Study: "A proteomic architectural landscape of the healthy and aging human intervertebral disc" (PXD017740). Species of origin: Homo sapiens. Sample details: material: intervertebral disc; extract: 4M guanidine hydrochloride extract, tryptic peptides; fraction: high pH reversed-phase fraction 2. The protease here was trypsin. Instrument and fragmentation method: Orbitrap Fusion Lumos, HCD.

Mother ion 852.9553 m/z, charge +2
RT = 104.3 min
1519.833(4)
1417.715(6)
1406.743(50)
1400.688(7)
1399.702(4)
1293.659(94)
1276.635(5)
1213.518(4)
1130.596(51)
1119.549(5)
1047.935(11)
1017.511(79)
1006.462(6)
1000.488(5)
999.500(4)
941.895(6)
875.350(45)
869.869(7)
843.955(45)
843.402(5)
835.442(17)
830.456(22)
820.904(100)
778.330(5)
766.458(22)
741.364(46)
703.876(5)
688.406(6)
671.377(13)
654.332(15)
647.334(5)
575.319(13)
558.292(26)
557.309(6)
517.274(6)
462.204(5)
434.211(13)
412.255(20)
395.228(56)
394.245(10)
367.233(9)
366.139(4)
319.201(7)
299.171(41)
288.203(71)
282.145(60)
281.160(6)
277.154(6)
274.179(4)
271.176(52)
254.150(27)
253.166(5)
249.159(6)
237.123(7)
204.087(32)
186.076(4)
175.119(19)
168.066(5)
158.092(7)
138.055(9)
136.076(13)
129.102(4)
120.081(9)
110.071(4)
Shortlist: unknown